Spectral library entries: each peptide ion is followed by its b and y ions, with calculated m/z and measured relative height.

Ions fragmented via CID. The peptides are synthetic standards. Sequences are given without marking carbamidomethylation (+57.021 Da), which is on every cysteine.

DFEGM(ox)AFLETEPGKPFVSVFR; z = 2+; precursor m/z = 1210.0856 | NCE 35
508.29 | 9 = y(4)
814.31 | 5 = b(7)
851.48 | 64 = y(7)
876.97 | 5 = y(15)²⁺
912.49 | 9 = y(16)²⁺
927.39 | 5 = b(8)
1056.43 | 5 = b(9)
1133.65 | 100 = y(10)
1262.69 | 14 = y(11)
1286.52 | 5 = b(11)
1363.74 | 23 = y(12)
1492.78 | 18 = y(13)
1605.86 | 14 = y(14)

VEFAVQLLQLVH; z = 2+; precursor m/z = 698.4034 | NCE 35
229.12 | 8 = b(2)
255.15 | 9 = y(2)
368.23 | 41 = y(3)
376.19 | 10 = b(3)
425.76 | 1 = y(7)²⁺
447.22 | 22 = b(4)
475.30 | 5 = y(8)²⁺
496.29 | 91 = y(4)
510.81 | 2 = y(9)²⁺
546.29 | 35 = b(5)
584.35 | 40 = y(10)²⁺
609.37 | 65 = y(5)
648.87 | 4 = y(11)²⁺
674.35 | 23 = b(6)
722.46 | 39 = y(6)
787.43 | 43 = b(7)
850.51 | 83 = y(7)
900.52 | 100 = b(8)
949.58 | 38 = y(8)
1020.62 | 16 = y(9)
1028.58 | 46 = b(9)
1141.66 | 20 = b(10)
1167.69 | 23 = y(10)
1240.73 | 54 = b(11)

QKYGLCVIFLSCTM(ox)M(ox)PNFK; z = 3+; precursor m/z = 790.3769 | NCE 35
294.18 | 6 = y(2)
295.67 | 2 = b(5)²⁺
375.68 | 1 = b(6)²⁺
400.18 | 2 = y(6)²⁺
408.22 | 3 = y(3)
420.22 | 2 = b(3)
425.22 | 3 = b(7)²⁺
450.70 | 9 = y(7)²⁺
477.25 | 3 = b(4)
481.76 | 10 = b(8)²⁺
505.28 | 100 = y(4)
530.72 | 8 = y(8)²⁺
555.29 | 9 = b(9)²⁺
574.23 | 20 = y(9)²⁺
590.33 | 8 = b(5)
611.84 | 11 = b(10)²⁺
630.77 | 21 = y(10)²⁺
652.31 | 34 = y(5)
655.35 | 19 = b(11)²⁺
704.31 | 36 = y(11)²⁺
735.37 | 23 = b(12)²⁺
750.36 | 5 = b(6)
760.85 | 10 = y(12)²⁺
799.35 | 16 = y(6)
810.39 | 3 = y(13)²⁺
849.43 | 8 = b(7)
859.41 | 18 = b(14)²⁺
890.40 | 3 = y(14)²⁺
900.40 | 40 = y(7)
932.93 | 85 = b(15)²⁺
946.94 | 13 = y(15)²⁺
962.51 | 12 = b(8)
975.45 | 3 = y(16)²⁺
981.45 | 5 = b(16)²⁺
1038.47 | 19 = b(17)²⁺
1056.98 | 8 = y(17)²⁺
1060.43 | 37 = y(8)
1109.58 | 10 = b(9)
1112.01 | 49 = b(18)²⁺
1121.03 | 3 = y(18)²⁺
1147.46 | 58 = y(9)
1222.67 | 12 = b(10)
1260.54 | 12 = y(10)
1309.70 | 5 = b(11)
1407.61 | 9 = y(11)

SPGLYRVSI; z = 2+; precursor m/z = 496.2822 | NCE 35
185.09 | 13 = b(2)
219.13 | 12 = y(2)
242.11 | 19 = b(3)
318.20 | 2 = y(3)
319.19 | 1 = y(5)²⁺
337.68 | 14 = b(6)²⁺
355.20 | 25 = b(4)
387.22 | 7 = b(7)²⁺
404.24 | 8 = y(7)²⁺
430.73 | 20 = b(8)²⁺
452.77 | 86 = y(8)²⁺
474.30 | 19 = y(4)
518.26 | 5 = b(5)
637.37 | 100 = y(5)
674.36 | 6 = b(6)
750.45 | 11 = y(6)
773.43 | 19 = b(7)
807.47 | 46 = y(7)
860.46 | 9 = b(8)
904.53 | 2 = y(8)

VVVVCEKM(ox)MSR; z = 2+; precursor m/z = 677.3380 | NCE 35
199.14 | 5 = b(2)
298.21 | 18 = b(3)
393.19 | 5 = y(3)
397.28 | 5 = b(4)
479.20 | 12 = y(7)²⁺
528.74 | 48 = y(8)²⁺
540.23 | 18 = y(4)
546.77 | 20 = b(9)²⁺
557.31 | 2 = b(5)
578.27 | 85 = y(9)²⁺
590.28 | 2 = b(10)²⁺
627.80 | 15 = y(10)²⁺
668.32 | 100 = y(5)
686.35 | 5 = b(6)
797.36 | 15 = y(6)
814.45 | 5 = b(7)
957.40 | 43 = y(7)
961.48 | 5 = b(8)
1056.46 | 27 = y(8)
1092.53 | 5 = b(9)
1155.53 | 12 = y(9)
1179.56 | 5 = b(10)

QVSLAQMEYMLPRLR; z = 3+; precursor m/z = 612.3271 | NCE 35
228.13 | 1 = b(2)
327.72 | 2 = y(5)²⁺
393.24 | 5 = y(6)²⁺
474.78 | 7 = y(7)²⁺
539.30 | 4 = y(8)²⁺
541.36 | 2 = y(4)
604.82 | 5 = y(9)²⁺
668.85 | 20 = y(10)²⁺
704.37 | 35 = y(11)²⁺
760.91 | 5 = y(12)²⁺
804.42 | 100 = y(13)²⁺
853.96 | 1 = y(14)²⁺

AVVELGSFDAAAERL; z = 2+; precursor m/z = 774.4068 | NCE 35
270.18 | 4 = b(3)
288.20 | 13 = y(2)
399.22 | 13 = b(4)
417.25 | 17 = y(3)
488.28 | 45 = y(4)
512.31 | 25 = b(5)
559.32 | 28 = y(5)
569.33 | 14 = b(6)
575.30 | 4 = y(11)²⁺
630.36 | 20 = y(6)
639.82 | 7 = y(12)²⁺
656.36 | 11 = b(7)
689.35 | 29 = y(13)²⁺
708.86 | 74 = b(14)²⁺
745.38 | 42 = y(7)
803.43 | 12 = b(8)
892.45 | 27 = y(8)
918.46 | 12 = b(9)
979.48 | 36 = y(9)
989.49 | 17 = b(10)
1036.51 | 100 = y(10)
1060.53 | 30 = b(11)
1131.57 | 18 = b(12)
1149.59 | 24 = y(11)
1260.61 | 18 = b(13)
1278.63 | 12 = y(12)
1377.70 | 3 = y(13)

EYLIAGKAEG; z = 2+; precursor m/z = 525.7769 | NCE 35
205.08 | 2 = y(2)
276.12 | 5 = y(3)
293.11 | 12 = b(2)
323.18 | 3 = y(7)²⁺
379.72 | 7 = y(8)²⁺
388.22 | 25 = b(7)²⁺
404.21 | 9 = y(4)
406.20 | 26 = b(3)
423.74 | 6 = b(8)²⁺
461.24 | 100 = y(5)
488.26 | 71 = b(9)²⁺
519.28 | 6 = b(4)
532.27 | 72 = y(6)
590.32 | 25 = b(5)
645.36 | 46 = y(7)
647.34 | 6 = b(6)
758.44 | 22 = y(8)
775.43 | 4 = b(7)
846.47 | 7 = b(8)
921.50 | 2 = y(9)

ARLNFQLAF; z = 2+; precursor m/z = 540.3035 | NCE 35
166.09 | 6 = y(1)
228.15 | 1 = b(2)
237.12 | 9 = y(2)
350.21 | 3 = y(3)
365.70 | 2 = b(6)²⁺
422.25 | 15 = b(7)²⁺
455.27 | 4 = b(4)
457.76 | 100 = b(8)²⁺
478.27 | 6 = y(4)
504.78 | 15 = y(8)²⁺
602.34 | 5 = b(5)
625.33 | 3 = y(5)
730.40 | 9 = b(6)
739.38 | 2 = y(6)
843.48 | 21 = b(7)
852.46 | 2 = y(7)
914.52 | 23 = b(8)

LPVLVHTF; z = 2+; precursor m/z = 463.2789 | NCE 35
166.09 | 4 = y(1)
211.14 | 13 = b(2)
267.13 | 8 = y(2)
310.21 | 11 = b(3)
330.22 | 2 = b(6)²⁺
358.21 | 6 = y(6)²⁺
380.74 | 16 = b(7)²⁺
404.19 | 6 = y(3)
406.74 | 100 = y(7)²⁺
423.30 | 6 = b(4)
503.26 | 10 = y(4)
522.36 | 3 = b(5)
616.35 | 17 = y(5)
659.42 | 9 = b(6)
715.41 | 30 = y(6)
760.47 | 3 = b(7)
812.47 | 9 = y(7)

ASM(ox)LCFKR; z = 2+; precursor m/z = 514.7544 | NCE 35
175.12 | 30 = y(1)
303.21 | 20 = y(2)
306.11 | 20 = b(3)
435.72 | 100 = y(6)²⁺
450.28 | 40 = y(3)
479.24 | 70 = y(7)²⁺
610.31 | 80 = y(4)
723.40 | 70 = y(5)
870.43 | 10 = y(6)

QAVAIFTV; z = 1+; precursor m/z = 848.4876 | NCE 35
299.17 | 5 = b(3)
366.20 | 8 = y(3)
370.21 | 18 = b(4)
479.29 | 5 = y(4)
483.29 | 75 = b(5)
550.32 | 15 = y(5)
630.36 | 100 = b(6)
649.39 | 24 = y(6)
720.43 | 1 = y(7)
731.41 | 95 = b(7)